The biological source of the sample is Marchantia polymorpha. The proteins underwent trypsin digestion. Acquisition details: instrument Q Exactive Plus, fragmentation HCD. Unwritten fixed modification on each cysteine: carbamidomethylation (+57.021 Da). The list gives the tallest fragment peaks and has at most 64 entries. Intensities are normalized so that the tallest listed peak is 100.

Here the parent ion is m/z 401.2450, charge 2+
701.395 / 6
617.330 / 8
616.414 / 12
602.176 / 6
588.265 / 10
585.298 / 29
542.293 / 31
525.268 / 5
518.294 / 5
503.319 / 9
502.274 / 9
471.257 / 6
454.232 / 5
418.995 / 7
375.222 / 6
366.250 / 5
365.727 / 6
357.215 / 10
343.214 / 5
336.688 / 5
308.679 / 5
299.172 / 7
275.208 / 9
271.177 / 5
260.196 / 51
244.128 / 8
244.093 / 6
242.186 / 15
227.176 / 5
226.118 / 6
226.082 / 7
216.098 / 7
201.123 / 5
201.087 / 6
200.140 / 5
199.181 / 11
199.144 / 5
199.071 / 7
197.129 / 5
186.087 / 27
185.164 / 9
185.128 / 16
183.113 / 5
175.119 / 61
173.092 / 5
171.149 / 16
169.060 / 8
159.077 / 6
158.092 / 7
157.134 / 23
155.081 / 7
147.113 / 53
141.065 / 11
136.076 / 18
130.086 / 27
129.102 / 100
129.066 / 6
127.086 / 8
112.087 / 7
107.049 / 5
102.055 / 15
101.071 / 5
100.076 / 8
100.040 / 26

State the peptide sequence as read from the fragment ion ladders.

The precursor has m/z 401.2450 and charge 2+, which gives a neutral mass of 800.475 Da.

With water plus a proton (19.018) as the starting point, the y ladder from the C-terminus reads:
y1 147.113: +128.095 = K
y2 260.196: +113.083 = L/I
y3 375.222: +115.026 = D
y4 503.319: +128.097 = K
Remaining mass between the last y ion and MH+: 298.16 = an unread stretch

For the b series, read from the N-terminus and start from a proton (1.007):
b2 186.087: +185.080 = tentatively A + N, or G + Q, order unknown
b3 299.172: +113.085 = L/I
b5 542.293: +243.121 = tentatively D + K, or R + S, order unknown
The whole peptide (MH+ - H2O) lies 241.18 above the last b ion, matching tentatively K + L/I, order unknown

Partial sequence: {185.080}LKDLK. Each L may be isoleucine.

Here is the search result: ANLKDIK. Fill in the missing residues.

AN weighs 185.080, for the gap of 185.080.
Its calculated mass is 800.476 Da, and the precursor gives 800.475.

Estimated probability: 99%
Fragment annotation: 129.102 y1-H2O, 130.086 y1-NH3, 147.113 y1, 158.092 a2, 169.060 b2-NH3, 186.087 b2, 242.186 y2-H2O, 260.196 y2, 271.177 a3, 299.172 b3, 357.215 y3-H2O, 365.727 y6²⁺, 375.222 y3, 471.257 int(NLKD), 503.319 y4, 525.268 b5-NH3, 542.293 b5